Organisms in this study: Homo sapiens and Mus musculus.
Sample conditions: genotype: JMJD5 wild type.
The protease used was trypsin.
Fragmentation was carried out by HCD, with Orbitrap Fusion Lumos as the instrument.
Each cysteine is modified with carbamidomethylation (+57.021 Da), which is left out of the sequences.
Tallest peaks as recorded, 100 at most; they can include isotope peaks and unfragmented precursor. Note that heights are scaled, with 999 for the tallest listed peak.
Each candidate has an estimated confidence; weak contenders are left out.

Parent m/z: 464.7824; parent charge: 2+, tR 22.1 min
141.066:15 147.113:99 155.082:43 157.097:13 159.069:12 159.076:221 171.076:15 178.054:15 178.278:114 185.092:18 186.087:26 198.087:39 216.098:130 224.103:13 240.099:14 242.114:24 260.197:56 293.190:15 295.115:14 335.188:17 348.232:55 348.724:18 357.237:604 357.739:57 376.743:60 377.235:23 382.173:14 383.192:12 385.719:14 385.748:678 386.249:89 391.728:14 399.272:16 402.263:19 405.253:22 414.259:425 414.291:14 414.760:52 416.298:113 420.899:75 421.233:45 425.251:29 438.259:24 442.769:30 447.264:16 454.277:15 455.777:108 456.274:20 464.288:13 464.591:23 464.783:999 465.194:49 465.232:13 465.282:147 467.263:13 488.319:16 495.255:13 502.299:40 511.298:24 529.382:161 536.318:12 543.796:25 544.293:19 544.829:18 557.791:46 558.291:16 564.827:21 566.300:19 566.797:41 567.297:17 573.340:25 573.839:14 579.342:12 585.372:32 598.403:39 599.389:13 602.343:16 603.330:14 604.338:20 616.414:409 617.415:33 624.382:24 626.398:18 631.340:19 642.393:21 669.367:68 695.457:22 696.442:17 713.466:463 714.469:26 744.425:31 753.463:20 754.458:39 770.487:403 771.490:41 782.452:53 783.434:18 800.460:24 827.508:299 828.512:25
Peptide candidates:
1. TGGPSIRIK: near certain, 99%
Modified residues: none
Precursor mass error: +0.1 ppm
Intensity explained: 84%
Bond coverage: 8 of 8
Annotated peaks:
- 464.783: precursor(2+)
- 385.748: y7(2+)
- 357.237: y6(2+)
- 713.466: y6
- 414.259: y8(2+)
- 616.414: y5
- 770.487: y7
- 827.508: y8
- 159.076: b2
- 529.382: y4
- 465.282: precursor(2+)+i
- 216.098: b3
- 416.298: y3
- 455.777: precursor-H2O(2+)
- 147.113: y1
- 386.249: y7(2+)+i
- 669.367: b7
- 376.743: y7-H2O(2+)
- 357.739: y6(2+)+i
- 260.197: y2
- 348.232: y6-H2O(2+)
- 782.452: b8
- 414.760: y8(2+)+i
- 155.082: int GP
- 771.490: y7+i
- 754.458: a8
- 598.403: y5-H2O
- 198.087: b3-H2O
- 617.415: y5+i
- 714.469: y6+i
- 828.512: y8+i
- 242.114: int GPS
- 377.235: y7-NH3(2+)
- 695.457: y6-H2O
- 405.253: y8-H2O(2+)
- 753.463: y7-NH3
- 185.092: int PS
- 348.724: y6-NH3(2+)
- 335.188: b7(2+)
- 696.442: y6-NH3
- 399.272: y3-NH3
- 141.066: b2-H2O
- 454.277: int PSIR
- 391.728: b8(2+)
- 382.173: b5-H2O
- 495.255: b6-H2O
- 224.103: int GPS-H2O
- 599.389: y5-NH3
- 157.097: int PS-CO